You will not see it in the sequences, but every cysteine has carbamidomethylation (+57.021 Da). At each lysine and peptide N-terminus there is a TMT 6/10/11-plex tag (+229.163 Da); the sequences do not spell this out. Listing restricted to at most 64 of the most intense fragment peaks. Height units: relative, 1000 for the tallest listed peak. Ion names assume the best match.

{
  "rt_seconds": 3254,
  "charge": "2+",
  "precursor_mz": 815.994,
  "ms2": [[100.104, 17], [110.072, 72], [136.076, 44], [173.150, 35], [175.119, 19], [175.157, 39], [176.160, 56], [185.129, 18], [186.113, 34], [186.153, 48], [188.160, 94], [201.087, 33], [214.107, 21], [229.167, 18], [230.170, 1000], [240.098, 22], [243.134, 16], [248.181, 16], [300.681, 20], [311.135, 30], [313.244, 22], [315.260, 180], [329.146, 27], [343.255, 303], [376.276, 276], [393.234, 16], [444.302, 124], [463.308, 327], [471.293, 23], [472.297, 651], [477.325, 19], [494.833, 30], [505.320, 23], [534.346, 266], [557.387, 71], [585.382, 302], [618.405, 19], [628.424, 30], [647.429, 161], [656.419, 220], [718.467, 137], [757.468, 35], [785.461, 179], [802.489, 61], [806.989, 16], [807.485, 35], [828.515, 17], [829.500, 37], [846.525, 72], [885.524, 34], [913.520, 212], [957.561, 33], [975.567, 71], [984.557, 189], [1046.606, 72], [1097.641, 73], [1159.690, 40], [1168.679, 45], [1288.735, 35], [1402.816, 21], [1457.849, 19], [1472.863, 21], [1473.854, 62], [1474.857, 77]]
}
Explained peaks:
m/z 376.276: y_1
m/z 463.308: y_2
m/z 534.346: y_3
m/z 647.429: y_4
m/z 718.467: y_5
m/z 846.525: y_6
m/z 975.567: y_7
m/z 1046.606: y_8
m/z 1159.690: y_9
m/z 1288.735: y_10
m/z 343.255: b_1
m/z 472.297: b_2
m/z 585.382: b_3
m/z 656.419: b_4
m/z 785.461: b_5
m/z 913.520: b_6
m/z 984.557: b_7
m/z 1097.641: b_8
m/z 1168.679: b_9
m/z 828.515: y_6-18
m/z 829.500: y_6-17
m/z 957.561: y_7-18
m/z 315.260: a_1
m/z 444.302: a_2
m/z 557.387: a_3
m/z 628.424: a_4
m/z 757.468: a_5
m/z 885.524: a_6
m/z 806.989: parent-18^2
m/z 807.485: parent-17^2
m/z 185.129: LA internal
m/z 201.087: AE internal
m/z 243.134: EL internal
m/z 311.135: AEQ-18 internal
m/z 329.146: AEQ internal
m/z 230.170: intact tag
Suggested sequence: LELAEQALASK
Probability correct: 0.99
Modified residues: only the fixed ones
Chemical formula: C67[13C]8H129N15[15N]2O22
Theoretical neutral mass: 1629.9707 Da
Cleavages seen: 10 of 10
Precursor neutral mass: 1629.973 Da

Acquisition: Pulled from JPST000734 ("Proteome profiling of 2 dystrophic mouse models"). The material is from Mus musculus. Experimental condition: strain: C57BL/6 background; material: tibialis anterior muscle; health: mixed: healthy and Duchenne muscular dystrophy models; time: 16 weeks of age; multiplexed genotypes: wild type, mdx, mdx52 (3 mice each); fraction: IEF fraction 47. Cleavage enzyme: trypsin. MS2 spectra: HCD, acquired on Q Exactive.